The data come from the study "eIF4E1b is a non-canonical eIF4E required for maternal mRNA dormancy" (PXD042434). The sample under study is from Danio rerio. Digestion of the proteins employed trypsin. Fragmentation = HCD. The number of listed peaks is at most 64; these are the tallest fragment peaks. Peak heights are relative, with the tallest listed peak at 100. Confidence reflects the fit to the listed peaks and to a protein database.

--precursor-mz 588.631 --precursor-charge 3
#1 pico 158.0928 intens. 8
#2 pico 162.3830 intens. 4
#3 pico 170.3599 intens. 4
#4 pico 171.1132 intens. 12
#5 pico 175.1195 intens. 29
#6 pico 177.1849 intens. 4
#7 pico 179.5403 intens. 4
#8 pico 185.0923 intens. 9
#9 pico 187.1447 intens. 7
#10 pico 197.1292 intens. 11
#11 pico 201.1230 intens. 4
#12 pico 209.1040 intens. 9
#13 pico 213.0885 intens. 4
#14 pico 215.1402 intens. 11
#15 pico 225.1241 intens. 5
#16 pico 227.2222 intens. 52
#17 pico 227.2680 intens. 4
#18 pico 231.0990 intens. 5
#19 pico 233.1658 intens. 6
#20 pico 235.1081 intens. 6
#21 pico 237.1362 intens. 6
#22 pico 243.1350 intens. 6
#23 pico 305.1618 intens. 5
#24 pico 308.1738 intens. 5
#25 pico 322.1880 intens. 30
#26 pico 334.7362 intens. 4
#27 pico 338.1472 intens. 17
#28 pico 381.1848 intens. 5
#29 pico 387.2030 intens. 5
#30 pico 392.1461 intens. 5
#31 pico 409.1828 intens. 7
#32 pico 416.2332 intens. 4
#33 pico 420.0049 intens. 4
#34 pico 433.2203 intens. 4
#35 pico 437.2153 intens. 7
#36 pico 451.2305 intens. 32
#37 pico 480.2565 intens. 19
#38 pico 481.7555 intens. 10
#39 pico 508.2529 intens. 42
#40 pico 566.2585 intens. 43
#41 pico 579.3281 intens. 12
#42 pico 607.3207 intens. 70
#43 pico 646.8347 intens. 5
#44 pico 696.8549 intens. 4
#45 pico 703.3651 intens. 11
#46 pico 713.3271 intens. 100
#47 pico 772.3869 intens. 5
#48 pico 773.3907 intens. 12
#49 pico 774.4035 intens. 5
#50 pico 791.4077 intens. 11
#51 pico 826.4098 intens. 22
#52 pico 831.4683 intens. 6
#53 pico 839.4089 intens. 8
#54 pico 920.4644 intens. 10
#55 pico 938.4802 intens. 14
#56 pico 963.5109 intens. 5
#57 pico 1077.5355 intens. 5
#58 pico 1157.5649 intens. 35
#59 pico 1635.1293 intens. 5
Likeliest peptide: VAEAHVPSFIFDEFR [98%]
Modified residues: none; Theoretical neutral mass: 1762.8679 Da; Protein: WASH complex subunit 5 (washc5, Q7ZVM1); Species: Danio rerio; Order not shown by the fragments: V1-A2, E3-H5, P7-S8
Ions assigned: {"y1-NH3": 158.09, "b2": 171.11, "y1": 175.12, "internal-PS": 185.09, "internal-VP": 197.13, "internal-AH": 209.10, "internal-SF": 235.11, "internal-HV": 237.14, "y2-NH3": 305.16, "internal-AHV": 308.17, "y2": 322.19, "internal-EAH": 338.15, "b8-H2O++": 387.20, "internal-FDE": 392.15, "internal-AEAH": 409.18, "y3-H2O": 433.22, "internal-EAHV": 437.22, "y3": 451.23, "a5": 480.26, "b5": 508.25, "y4": 566.26, "a6": 579.33, "b6": 607.32, "y5": 713.33, "b8-H2O": 773.39, "b8": 791.41, "y6": 826.41, "b9-H2O": 920.46, "b9": 938.48, "y9": 1157.56}